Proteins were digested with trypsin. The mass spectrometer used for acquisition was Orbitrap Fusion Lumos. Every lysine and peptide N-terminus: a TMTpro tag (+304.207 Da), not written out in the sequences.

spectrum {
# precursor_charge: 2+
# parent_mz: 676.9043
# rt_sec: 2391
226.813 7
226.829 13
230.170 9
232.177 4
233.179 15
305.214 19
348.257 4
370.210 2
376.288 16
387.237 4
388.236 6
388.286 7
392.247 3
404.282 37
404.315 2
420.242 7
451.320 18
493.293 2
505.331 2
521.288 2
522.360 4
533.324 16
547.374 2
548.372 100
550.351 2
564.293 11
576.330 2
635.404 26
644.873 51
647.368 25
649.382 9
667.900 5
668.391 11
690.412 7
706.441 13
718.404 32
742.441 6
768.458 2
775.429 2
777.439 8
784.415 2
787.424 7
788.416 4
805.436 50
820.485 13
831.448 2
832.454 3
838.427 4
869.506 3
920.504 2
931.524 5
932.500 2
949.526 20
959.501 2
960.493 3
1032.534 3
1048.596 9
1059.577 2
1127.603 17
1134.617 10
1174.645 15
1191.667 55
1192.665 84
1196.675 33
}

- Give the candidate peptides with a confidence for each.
  #1 VENASPK (0.99)

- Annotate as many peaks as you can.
  305.214 [whole tag]; 376.288 [a(1)]; 404.282 [b(1)]; 451.320 [y(1)]; 505.331 [a(2)]; 533.324 [b(2)]; 548.372 [y(2)]; 635.404 [y(3)]; 647.368 [b(3)]; 667.900 [p-H2O(2+)]; 668.391 [p-NH3(2+)]; 690.412 [a(4)]; 706.441 [y(4)]; 718.404 [b(4)]; 777.439 [a(5)]; 787.424 [b(5)-H2O]; 788.416 [b(5)-NH3]; 805.436 [b(5)]; 820.485 [y(5)]; 931.524 [y(6)-H2O]; 932.500 [y(6)-NH3]; 949.526 [y(6)]

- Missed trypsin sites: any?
  No, none.

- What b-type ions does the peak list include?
  b1, b2, b3, b4 and b5.

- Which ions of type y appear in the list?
  y1, y2, y3, y4, y5 and y6.